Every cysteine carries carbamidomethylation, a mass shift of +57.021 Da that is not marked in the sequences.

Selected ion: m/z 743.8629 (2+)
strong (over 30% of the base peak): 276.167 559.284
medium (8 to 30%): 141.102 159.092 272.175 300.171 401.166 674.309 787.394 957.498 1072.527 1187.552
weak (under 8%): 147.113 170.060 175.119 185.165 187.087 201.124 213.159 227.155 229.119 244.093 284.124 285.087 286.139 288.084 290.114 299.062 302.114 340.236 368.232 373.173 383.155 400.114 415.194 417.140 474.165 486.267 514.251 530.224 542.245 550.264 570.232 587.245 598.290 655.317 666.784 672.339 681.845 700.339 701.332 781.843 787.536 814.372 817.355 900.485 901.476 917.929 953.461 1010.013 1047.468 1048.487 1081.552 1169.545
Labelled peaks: {"559.284": "y5", "276.167": "y2", "1187.552": "y11", "787.394": "y7", "272.175": "a2", "957.498": "y9", "674.309": "y6", "300.171": "b2", "1072.527": "y10", "159.092": "imm. W", "401.166": "int DDGI", "286.139": "int DGI", "587.245": "b5", "900.485": "y8", "288.084": "int DDG", "302.114": "int WD", "175.119": "y1", "474.165": "int WDDG", "1169.545": "y11-H2O", "415.194": "b3", "229.119": "int ID", "530.224": "b4", "201.124": "int ID-CO", "417.140": "int WDD", "284.124": "int DPA"}
Top hit: IWDDGIIDPADTR (0.50) / LWDDGIIDPADTR (0.50)
Precursor neutral mass: 1485.711 Da

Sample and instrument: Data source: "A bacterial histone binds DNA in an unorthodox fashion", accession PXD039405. Sample conditions: organism: Bdellovibrio bacteriovorus; material: cells; extract: whole cell extract; method: Q Exactive, HCD, 120 min gradient. Proteins were subjected to digestion with trypsin. Fragmented by HCD.